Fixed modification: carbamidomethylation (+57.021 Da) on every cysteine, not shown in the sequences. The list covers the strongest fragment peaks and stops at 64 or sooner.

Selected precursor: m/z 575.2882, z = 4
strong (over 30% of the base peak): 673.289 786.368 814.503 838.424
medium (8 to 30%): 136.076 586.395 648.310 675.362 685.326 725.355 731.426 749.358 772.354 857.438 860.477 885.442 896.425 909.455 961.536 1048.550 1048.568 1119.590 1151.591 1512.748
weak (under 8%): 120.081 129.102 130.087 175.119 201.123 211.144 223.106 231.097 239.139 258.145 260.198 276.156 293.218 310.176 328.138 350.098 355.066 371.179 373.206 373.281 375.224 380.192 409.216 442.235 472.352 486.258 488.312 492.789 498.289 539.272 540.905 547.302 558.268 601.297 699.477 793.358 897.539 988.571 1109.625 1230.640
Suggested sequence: TREGNDLYTEMKESGVIVEK
Certainty: 99%
Molecular formula: C97H160N26O36S
Precursor mass error: +1.2 ppm
Cleavages seen: 11 of 19
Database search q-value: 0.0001
Order not fixed by the main ion series: T1-N5, T9-E10, S14-V16, E19-K20
Explained peaks:
* 673.289 = b6+
* 786.368 = b7+
* 1512.748 = y13+
* 675.362 = y12++
* 860.477 = y8+
* 1119.590 = y10+
* 731.426 = y7+
* 136.076 = Y immonium
* 988.571 = y9+
* 1230.640 = y11-H2O+
* 558.268 = b5+
* 129.102 = y1-H2O+
* 258.145 = y2-H2O+
* 375.224 = y3+
* 276.156 = y2+
* 488.312 = y4+
* 328.138 = b6-H2O++
* 130.087 = y1-NH3+
* 231.097 = internal TE
Probably mixed in: VSM[+15.9949]DLNVLIK (2+, m/z 574.32): y2+ 260.198, y3+ 373.281, y4+ 472.352, y5+ 586.395, y6+ 699.477, y7+ 814.503, y8+ 961.536, y9+ 1048.568

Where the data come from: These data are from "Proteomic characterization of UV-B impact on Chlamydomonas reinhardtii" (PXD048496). The origin of the sample is Chlamydomonas reinhardtii. The sample: material: cells, membrane-enriched pellet; treatment: UV-B; time: 16 h; medium: High Salt Medium. Digestion: trypsin. The measurements were made on Q Exactive HF.